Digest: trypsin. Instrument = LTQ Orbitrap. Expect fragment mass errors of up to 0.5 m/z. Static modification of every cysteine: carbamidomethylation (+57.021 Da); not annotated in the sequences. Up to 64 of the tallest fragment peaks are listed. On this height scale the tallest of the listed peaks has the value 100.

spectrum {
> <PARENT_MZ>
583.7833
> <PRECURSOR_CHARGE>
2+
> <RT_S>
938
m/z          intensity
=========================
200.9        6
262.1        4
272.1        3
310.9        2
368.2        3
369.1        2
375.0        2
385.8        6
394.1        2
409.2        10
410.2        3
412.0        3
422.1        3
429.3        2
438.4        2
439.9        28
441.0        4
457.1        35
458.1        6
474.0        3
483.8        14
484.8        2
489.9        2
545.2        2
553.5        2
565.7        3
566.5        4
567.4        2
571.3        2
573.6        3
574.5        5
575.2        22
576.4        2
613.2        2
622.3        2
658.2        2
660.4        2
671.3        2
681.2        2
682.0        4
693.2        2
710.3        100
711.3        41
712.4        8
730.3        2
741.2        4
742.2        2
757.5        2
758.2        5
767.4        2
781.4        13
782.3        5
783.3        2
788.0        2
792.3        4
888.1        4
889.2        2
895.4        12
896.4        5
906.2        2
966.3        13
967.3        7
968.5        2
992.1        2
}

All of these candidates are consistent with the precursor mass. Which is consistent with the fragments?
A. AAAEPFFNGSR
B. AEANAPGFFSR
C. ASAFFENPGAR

Answer: B

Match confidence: confident
Ion assignments: {"262.1": "y2", "409.2": "y3", "613.2": "y5", "710.3": "y6", "781.4": "y7", "895.4": "y8", "966.3": "y9", "483.8": "y9(2+)", "200.9": "b2", "272.1": "b3", "457.1": "b5", "758.2": "b8", "368.2": "b4-H2O", "741.2": "b8-NH3", "410.2": "y3 M+1", "458.1": "b5 M+1", "711.3": "y6 M+1", "742.2": "b8-NH3 M+1", "782.3": "y7 M+1", "896.4": "y8 M+1", "967.3": "y9 M+1"}